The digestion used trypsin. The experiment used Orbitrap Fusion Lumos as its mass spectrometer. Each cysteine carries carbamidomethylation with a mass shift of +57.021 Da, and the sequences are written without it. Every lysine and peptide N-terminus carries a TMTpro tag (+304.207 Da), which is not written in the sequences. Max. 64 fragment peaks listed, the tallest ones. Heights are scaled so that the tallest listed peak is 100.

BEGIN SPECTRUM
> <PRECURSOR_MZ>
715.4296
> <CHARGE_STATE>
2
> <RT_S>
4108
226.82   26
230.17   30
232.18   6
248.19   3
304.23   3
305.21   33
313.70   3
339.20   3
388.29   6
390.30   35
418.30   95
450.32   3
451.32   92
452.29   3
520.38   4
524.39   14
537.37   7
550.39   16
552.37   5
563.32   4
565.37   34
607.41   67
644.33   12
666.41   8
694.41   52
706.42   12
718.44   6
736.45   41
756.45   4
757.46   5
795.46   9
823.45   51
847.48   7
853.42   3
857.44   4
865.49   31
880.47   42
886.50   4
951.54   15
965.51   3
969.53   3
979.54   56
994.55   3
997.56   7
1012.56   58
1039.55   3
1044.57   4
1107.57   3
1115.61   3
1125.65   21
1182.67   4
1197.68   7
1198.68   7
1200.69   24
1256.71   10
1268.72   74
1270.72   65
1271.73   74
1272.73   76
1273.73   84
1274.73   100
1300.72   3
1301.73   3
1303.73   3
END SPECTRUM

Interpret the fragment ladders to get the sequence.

For the precursor at m/z 715.4296 in charge state 2+, the neutral mass is 1428.845 Da.

Here is the y series, read from the C-terminus and starting from water plus a proton (19.018):
y1 451.32: +432.30 = K(+304.21)
y2 550.39: +99.07 = V
y3 607.41: +57.02 = G
y4 736.45: +129.04 = E
y5 865.49: +129.04 = E
y6 1012.56: +147.07 = F
From: last y ion; to: whole peptide (MH+); difference: 417.29 = L/I with the terminal +304.21

The b-ion series, read from the N-terminus, with a start of 1.007 (one proton):
b1 418.30: +417.29 = L/I with the terminal +304.21
b2 565.37: +147.07 = F
b3 694.41: +129.04 = E
b4 823.45: +129.04 = E
b5 880.47: +57.02 = G
b6 979.54: +99.07 = V
Last b ion to whole peptide (MH+, less water): 432.30 = K(+304.21)

The peptide assignment is LFEEGVK, for which the calculated mass is 1428.847 Da. The mass differences alone cannot distinguish L from I.

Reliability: almost certain
Fragment assignments:
418.30 b1
451.32 y1
607.41 y3
1012.56 y6
979.54 b6
694.41 b3
823.45 b4
880.47 b5
736.45 y4
390.30 a1
565.37 b2
305.21 whole tag
865.49 y5
550.39 y2
951.54 a6
706.42 precursor-H2O++
795.46 a4
666.41 a3
537.37 a2
847.48 y5-H2O
718.44 y4-H2O
994.55 y6-H2O